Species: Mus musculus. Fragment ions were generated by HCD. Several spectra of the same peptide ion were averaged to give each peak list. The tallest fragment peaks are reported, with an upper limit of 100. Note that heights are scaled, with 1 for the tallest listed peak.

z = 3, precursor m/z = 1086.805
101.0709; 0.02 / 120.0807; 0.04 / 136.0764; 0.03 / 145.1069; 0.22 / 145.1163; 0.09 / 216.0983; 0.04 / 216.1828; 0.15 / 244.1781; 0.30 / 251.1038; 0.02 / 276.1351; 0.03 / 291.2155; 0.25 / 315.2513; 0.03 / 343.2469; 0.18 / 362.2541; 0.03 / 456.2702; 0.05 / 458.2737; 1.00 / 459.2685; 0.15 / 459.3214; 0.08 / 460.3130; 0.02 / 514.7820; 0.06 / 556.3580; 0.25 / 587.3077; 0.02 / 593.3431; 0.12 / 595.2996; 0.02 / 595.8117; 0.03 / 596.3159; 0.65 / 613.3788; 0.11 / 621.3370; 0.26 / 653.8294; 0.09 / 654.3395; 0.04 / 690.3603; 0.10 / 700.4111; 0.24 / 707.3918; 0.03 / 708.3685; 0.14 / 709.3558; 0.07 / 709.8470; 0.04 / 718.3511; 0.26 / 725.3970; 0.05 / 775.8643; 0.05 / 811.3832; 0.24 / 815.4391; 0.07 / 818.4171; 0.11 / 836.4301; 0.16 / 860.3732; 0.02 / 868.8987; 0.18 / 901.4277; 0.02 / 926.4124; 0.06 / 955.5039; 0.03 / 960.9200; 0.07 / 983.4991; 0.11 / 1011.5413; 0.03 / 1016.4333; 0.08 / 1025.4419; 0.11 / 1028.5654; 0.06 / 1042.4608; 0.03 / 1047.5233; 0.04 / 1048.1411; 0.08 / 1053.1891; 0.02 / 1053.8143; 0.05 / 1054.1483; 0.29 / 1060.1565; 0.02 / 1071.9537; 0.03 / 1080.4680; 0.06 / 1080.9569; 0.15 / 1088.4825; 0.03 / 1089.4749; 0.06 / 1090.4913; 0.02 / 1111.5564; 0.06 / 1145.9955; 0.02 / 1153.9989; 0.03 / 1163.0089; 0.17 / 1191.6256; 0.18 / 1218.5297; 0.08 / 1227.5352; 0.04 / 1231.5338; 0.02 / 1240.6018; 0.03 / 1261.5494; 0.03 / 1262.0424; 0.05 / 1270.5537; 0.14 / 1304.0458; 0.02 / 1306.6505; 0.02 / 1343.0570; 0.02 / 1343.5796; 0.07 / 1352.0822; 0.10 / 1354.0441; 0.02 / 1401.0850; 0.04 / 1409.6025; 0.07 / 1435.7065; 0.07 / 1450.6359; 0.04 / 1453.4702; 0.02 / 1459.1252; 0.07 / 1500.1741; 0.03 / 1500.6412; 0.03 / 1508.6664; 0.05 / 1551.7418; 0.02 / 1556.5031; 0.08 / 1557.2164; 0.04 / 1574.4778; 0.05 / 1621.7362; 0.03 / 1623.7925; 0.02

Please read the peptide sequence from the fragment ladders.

From precursor m/z 1086.805 and charge 3+, the neutral mass comes to 3257.393 Da.

Take water plus a proton (19.018) as the start and read the y series from the C-terminus:
y1 291.2155: +272.1977 = K(+144.10)
y2 362.2541: +71.0386 = A
y4 556.3580: +194.1039 = a mass that would fit P + P
y5 613.3788: +57.0208 = G
y6 700.4111: +87.0323 = S
y7 815.4391: +115.0280 = D
y9 1028.5654: +213.1263 = possibly G + R, or N + V
y10 1191.6256: +163.0602 = Y
y11 1306.6505: +115.0249 = D
y12 1435.7065: +129.0560 = E
Gap from the last y ion to MH+: 1822.69 = residues left unassigned

Start at 1.007 (a proton) and follow the b series from the N-terminus:
b1 244.1781: +243.1708 = V with the terminal +144.10
b2 343.2469: +99.0688 = V
b3 458.2737: +115.0268 = D
b4 621.3370: +163.0633 = Y
b5 708.3685: +87.0315 = S
b6 836.4301: +128.0616 = Q
b7 983.4991: +147.0690 = F
b8 1111.5564: +128.0573 = Q
b9 1240.6018: +129.0454 = E

b 1240.6018 plus y 1435.7065 differs from the neutral mass plus two protons by 583.10 = residues left unassigned

Combined: [iTRAQ4plex]-VVDYSQFQE[583.10 Da]EDY[213.1263 Da]DSG[194.1039 Da]AK[iTRAQ4plex]. These steps give only the mass of each gap.

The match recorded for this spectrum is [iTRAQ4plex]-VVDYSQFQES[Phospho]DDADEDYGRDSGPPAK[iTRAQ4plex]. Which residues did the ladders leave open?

583.10: S[Phospho]DDAD, 583.116 by calculation
213.1263: GR, 213.123 by calculation
194.1039: PP, 194.106 by calculation
Whole peptide: calculated 3257.392 Da, measured 3257.393.

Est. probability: 99%
Ion assignments: y1 at 291.2155 | y2 at 362.2541 | y4 at 556.3580 | y5 at 613.3788 | y6 at 700.4111 | y7 at 815.4391 | y9 at 1028.5654 | y9++ at 514.7820 | y10 at 1191.6256 | y10++ at 596.3159 | y11 at 1306.6505 | y11++ at 653.8294 | y12 at 1435.7065 | y12++ at 718.3511 | y13++ at 775.8643 | y14++ at 811.3832 | y15++ at 868.8987 | y16++ at 926.4124 | b1 at 244.1781 | b2 at 343.2469 | b3 at 458.2737 | b4 at 621.3370 | b5 at 708.3685 | b6 at 836.4301 | b7 at 983.4991 | b8 at 1111.5564 | b9 at 1240.6018 | y9-NH3 at 1011.5413 | y10-H2O++ at 587.3077 | y17-H3PO4++ at 960.9200 | y18-H3PO4++ at 1025.4419 | y19-H3PO4++ at 1089.4749 | y20-H3PO4++ at 1163.0089 | y22-H3PO4++ at 1270.5537 | y23-H3PO4++ at 1352.0822 | y24-H3PO4++ at 1409.6025 | y25-H3PO4++ at 1459.1252 | b5-H2O at 690.3603 | b6-H2O at 818.4171 | a1 at 216.1828 | a2 at 315.2513 | a4 at 593.3431 | a7 at 955.5039 | p-H3PO4+++ at 1054.1483 | int(SQ) at 216.0983 | int(YS) at 251.1038 | int(QF) at 276.1351 | imm(Q) at 101.0709 | imm(F) at 120.0807 | imm(Y) at 136.0764 | tag ion at 145.1069 | y11++ 13C at 654.3395